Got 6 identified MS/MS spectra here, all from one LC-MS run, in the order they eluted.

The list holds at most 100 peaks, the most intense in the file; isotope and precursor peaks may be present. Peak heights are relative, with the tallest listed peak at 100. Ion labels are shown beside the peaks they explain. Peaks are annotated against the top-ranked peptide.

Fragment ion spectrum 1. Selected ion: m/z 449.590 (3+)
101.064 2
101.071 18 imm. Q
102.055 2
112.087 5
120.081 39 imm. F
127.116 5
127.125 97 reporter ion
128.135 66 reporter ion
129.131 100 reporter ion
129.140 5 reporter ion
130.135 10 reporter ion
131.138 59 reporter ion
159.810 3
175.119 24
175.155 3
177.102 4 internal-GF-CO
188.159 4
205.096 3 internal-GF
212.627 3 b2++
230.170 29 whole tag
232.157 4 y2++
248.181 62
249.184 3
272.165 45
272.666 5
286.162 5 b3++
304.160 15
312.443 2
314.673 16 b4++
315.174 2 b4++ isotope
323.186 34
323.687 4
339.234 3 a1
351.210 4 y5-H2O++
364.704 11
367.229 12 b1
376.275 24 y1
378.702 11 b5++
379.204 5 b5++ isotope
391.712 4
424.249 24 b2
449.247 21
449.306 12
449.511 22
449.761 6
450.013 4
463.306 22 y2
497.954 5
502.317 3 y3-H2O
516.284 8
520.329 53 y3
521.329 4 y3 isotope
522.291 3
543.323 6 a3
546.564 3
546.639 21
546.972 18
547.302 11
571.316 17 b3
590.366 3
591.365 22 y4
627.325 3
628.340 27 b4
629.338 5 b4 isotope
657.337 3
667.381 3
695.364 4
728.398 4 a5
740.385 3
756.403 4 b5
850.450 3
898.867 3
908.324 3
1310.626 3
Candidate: (tmt)-HGFGQAGSK(tmt), 0.99
Share of listed intensity explained: 64%
Bonds covered: 8 of 8

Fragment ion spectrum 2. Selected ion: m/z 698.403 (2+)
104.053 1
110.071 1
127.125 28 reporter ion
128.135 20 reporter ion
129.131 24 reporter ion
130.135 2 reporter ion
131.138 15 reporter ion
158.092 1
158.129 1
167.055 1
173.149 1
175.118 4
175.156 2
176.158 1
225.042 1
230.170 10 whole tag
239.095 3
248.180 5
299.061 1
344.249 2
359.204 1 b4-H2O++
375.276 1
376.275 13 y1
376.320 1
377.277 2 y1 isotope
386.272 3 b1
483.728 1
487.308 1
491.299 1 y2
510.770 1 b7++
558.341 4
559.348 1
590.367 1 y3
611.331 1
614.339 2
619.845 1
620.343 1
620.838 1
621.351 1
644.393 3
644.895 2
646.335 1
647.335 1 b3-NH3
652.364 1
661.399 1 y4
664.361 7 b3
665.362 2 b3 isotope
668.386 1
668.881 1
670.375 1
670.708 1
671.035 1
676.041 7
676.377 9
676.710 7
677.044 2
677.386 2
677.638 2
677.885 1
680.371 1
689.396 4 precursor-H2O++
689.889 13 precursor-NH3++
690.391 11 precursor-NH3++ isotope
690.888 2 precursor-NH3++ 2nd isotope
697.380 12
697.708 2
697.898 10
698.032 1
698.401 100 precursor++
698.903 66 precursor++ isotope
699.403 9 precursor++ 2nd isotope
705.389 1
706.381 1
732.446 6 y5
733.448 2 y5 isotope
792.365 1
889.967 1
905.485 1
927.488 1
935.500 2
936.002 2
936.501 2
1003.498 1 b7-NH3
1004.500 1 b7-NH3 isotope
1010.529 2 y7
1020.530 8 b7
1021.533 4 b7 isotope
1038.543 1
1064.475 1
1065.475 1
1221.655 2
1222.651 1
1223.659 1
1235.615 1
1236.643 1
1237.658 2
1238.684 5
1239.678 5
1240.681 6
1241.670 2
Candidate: (tmt)-RYDAAVDK(tmt), 0.99
Share of listed intensity explained: 72%
Bonds covered: 6 of 7

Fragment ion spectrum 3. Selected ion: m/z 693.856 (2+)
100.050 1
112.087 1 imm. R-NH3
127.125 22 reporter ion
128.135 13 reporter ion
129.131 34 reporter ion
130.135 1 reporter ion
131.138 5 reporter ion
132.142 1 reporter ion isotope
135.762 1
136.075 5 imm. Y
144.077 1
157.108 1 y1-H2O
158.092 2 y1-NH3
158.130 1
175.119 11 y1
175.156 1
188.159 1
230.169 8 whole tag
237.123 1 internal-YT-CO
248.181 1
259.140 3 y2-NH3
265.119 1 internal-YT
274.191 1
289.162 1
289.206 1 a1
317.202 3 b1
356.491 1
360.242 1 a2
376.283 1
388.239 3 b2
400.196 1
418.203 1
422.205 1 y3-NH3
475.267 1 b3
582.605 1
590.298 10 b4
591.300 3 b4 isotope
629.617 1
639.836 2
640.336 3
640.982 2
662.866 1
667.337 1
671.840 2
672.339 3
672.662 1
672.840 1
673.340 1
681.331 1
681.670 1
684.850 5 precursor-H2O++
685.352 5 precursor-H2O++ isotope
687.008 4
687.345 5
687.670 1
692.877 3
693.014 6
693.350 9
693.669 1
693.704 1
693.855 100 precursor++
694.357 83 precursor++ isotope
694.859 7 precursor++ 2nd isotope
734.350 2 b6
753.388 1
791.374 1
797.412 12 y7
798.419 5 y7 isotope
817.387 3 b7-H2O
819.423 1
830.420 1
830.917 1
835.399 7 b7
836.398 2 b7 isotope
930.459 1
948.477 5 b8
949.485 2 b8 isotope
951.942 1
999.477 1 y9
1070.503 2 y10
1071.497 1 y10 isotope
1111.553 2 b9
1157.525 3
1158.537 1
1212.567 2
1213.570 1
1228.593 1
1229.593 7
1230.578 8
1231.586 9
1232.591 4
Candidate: (tmt)-SASDGSTLYTR, 0.99
Share of listed intensity explained: 79%
Bonds covered: 9 of 10

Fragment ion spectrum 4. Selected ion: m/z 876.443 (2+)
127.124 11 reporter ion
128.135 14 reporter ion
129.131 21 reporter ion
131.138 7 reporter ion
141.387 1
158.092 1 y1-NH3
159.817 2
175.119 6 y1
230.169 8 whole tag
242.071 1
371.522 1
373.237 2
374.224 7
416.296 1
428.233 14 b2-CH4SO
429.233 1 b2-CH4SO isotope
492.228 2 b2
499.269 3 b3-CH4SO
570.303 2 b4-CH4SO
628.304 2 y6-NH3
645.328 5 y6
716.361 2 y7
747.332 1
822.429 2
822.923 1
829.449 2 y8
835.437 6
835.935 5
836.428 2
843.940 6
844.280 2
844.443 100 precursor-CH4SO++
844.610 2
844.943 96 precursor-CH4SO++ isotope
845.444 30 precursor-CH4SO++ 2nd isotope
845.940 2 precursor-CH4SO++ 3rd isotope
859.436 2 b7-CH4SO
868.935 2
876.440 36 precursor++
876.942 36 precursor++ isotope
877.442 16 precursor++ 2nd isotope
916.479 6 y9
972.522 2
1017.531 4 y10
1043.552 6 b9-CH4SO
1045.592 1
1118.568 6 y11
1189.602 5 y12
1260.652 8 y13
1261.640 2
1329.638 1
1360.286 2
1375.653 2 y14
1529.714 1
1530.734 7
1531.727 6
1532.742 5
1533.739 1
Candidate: (tmt)-M(ox)DAATTSLAPANSTR, 0.99
Share of listed intensity explained: 86%
Bonds covered: 10 of 14

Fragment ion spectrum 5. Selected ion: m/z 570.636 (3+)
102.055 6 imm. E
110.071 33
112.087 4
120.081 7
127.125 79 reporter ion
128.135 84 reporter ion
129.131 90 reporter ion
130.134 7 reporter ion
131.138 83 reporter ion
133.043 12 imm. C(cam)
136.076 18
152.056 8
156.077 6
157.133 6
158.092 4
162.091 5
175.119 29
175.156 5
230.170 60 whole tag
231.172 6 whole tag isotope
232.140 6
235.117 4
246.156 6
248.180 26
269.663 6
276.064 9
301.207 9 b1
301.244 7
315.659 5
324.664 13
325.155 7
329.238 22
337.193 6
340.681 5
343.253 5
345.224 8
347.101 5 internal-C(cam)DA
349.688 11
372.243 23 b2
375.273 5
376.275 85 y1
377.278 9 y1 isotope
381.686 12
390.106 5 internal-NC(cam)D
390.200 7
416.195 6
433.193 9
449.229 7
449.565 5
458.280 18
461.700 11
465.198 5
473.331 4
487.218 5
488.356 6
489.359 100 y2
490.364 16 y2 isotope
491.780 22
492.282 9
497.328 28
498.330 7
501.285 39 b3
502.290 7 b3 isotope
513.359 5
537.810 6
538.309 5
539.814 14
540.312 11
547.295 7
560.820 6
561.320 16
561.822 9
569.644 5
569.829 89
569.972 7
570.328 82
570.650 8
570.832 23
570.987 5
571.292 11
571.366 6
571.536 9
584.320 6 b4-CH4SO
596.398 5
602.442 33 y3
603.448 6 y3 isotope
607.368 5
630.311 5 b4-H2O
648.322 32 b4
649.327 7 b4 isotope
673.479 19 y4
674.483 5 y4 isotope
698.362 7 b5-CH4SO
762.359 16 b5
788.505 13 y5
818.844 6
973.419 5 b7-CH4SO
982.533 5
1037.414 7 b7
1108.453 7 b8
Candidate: (tmt)-AAEM(ox)NC(cam)DALLK(tmt), 0.99
Share of listed intensity explained: 53%
Bonds covered: 10 of 10

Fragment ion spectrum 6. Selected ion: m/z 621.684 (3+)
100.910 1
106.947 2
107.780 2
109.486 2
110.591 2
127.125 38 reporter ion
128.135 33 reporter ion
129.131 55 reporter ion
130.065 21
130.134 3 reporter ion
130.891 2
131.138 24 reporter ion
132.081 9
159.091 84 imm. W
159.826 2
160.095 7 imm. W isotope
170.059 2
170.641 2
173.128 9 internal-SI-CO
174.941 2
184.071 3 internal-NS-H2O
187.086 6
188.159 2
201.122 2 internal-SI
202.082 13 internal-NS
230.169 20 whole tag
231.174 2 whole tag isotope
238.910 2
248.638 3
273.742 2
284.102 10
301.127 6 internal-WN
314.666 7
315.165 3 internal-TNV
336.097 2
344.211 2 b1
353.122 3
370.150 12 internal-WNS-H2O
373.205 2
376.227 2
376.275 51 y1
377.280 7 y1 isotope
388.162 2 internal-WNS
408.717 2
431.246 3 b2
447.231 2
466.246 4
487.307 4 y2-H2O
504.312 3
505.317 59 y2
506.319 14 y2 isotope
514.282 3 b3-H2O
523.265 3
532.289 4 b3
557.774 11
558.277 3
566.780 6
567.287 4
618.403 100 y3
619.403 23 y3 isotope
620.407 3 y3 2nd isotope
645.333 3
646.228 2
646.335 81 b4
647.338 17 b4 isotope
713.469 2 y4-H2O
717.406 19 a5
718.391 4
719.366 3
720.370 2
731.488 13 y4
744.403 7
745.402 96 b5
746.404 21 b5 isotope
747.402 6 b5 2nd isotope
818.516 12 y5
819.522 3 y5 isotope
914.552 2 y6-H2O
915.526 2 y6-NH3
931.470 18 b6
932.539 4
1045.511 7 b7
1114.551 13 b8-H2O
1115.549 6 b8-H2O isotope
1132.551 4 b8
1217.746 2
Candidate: (tmt)-NSTNVWNSILEK(tmt), 0.99
Share of listed intensity explained: 86%
Bonds covered: 11 of 11

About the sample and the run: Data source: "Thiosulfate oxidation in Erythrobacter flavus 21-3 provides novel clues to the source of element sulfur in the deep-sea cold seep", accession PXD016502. The sample under study is from Qipengyuania flava. Conditions of this sample: strain: 21-3; genome: CP032228; material: cells; genotype: wild type; medium: 2216E marine broth in artificial seawater. Proteins were subjected to digestion with trypsin. Tandem mass spectra were obtained on Q Exactive Plus by means of HCD fragmentation.